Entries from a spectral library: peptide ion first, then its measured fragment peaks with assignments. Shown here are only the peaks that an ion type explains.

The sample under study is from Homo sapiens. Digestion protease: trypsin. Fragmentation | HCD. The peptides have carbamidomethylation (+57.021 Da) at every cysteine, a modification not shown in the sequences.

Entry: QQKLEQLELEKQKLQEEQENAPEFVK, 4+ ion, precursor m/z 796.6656
101.071 6 a(1)
102.055 3 imm. E
120.080 7 imm. F
129.102 13 y(1)-H2O
130.086 4 y(1)-NH3
147.112 8 y(1)
227.101 4 internal PE
239.112 3 b(2)-H2O
240.096 5 b(2)-NH3
246.180 5 y(2)
257.123 3 b(2)
258.106 3 internal EQ
374.169 4 internal PEF
393.247 5 y(3)
481.275 3 b(4)-NH3
490.265 3 b(8)-H2O++
610.321 4 b(5)-NH3
619.341 18 y(5)
690.378 8 y(6)
738.377 4 b(6)-NH3
792.414 80 precursor-NH3++++
792.660 100 precursor-NH3++++ iso1
804.422 14 y(7)
851.466 5 b(7)-NH3
860.488 3 b(14)-NH3++
915.450 2 y(8)-H2O
933.461 11 y(8)
972.997 4 y(16)++
976.519 4 y(24)+++
980.507 5 b(8)-NH3
1037.515 3 y(17)++
1053.546 2 b(17)-NH3++
1054.054 3 b(17)-NH3++ iso1
1061.522 6 y(9)
1094.069 5 y(18)++
1190.572 3 y(10)
1319.608 3 y(11)
How sure: confident